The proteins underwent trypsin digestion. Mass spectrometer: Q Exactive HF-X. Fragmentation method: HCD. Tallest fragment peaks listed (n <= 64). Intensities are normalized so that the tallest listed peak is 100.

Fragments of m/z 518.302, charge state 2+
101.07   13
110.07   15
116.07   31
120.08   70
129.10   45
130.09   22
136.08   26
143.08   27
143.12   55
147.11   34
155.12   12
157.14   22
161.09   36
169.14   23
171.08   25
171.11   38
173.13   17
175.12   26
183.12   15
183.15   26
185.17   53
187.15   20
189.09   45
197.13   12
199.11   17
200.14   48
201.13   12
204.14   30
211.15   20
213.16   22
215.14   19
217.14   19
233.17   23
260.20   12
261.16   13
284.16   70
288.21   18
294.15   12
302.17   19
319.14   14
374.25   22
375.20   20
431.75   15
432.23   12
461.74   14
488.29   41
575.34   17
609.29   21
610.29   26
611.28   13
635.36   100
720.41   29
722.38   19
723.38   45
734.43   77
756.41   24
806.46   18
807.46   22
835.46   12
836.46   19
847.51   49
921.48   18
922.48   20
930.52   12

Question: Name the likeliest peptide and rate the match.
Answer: STLVFNGIGK
How sure: near certain

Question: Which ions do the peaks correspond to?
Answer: imm F = 120.08, y(1)-H2O = 129.10, y(1)-NH3 = 130.09, y(1) = 147.11, a(2) = 161.09, b(2)-H2O = 171.08, b(2) = 189.09, y(2) = 204.14, b(3)-H2O = 284.16, b(3) = 302.17, int(FNG) = 319.14, y(4) = 374.25, y(5) = 488.29, y(6) = 635.36, y(7) = 734.43, y(8) = 847.51

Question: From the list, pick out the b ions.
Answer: b2 and b3.

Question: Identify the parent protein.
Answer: Fe-S cluster assembly protein SufD (sufD, A0AB35G177, Leuconostoc gelidum), residues 280 to 289.

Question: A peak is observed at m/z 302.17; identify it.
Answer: The identity of the m/z 302.17 peak is b(3): the first 3 residues (STL), charge 1+.